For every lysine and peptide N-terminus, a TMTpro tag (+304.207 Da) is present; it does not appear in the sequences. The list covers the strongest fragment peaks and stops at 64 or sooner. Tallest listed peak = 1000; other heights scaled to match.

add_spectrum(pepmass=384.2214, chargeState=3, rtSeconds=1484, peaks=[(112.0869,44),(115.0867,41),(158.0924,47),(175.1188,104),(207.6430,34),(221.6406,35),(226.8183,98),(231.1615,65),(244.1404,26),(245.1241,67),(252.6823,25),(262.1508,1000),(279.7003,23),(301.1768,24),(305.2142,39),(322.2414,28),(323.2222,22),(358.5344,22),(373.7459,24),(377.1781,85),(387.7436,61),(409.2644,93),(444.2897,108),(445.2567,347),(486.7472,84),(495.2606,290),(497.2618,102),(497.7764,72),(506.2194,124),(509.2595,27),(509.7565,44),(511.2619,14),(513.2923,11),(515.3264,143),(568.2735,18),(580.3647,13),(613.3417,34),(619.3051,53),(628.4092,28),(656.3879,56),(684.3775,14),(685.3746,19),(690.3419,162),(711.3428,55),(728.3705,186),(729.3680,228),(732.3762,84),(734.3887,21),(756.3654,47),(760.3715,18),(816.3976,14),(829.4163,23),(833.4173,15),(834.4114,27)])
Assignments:
| m/z | ion |
|---|---|
| 175.1188 | y1 |
| 262.1508 | y2 |
| 377.1781 | y3 |
| 506.2194 | y4 |
| 619.3051 | y5 |
| 690.3419 | y6 |
| 231.1615 | b1++ |
| 323.2222 | b3++ |
| 387.7436 | b4++ |
| 445.2567 | b5++ |
| 158.0924 | y1-NH3 |
| 244.1404 | y2-H2O |
| 245.1241 | y2-NH3 |
| 515.3264 | b2-NH3 |
| 628.4092 | b3-NH3 |
| 112.0869 | imm. R-NH3 |
| 305.2142 | intact tag |
Top hit: RAIEDSR
Posterior probability: 0.99
Close rivals: nothing close
Mods: only the fixed ones
Molecular formula: C41[13C]7H84N14[15N]2O16
Calculated monoisotopic mass: 1149.6427 Da
Precursor mass error: -0.3 ppm
Share of listed intensity explained: 54%
Bonds covered: 6 of 6
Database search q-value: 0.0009
Residues whose order the peaks leave open: none

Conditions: Digest: trypsin. MS instrument: Orbitrap Fusion Lumos.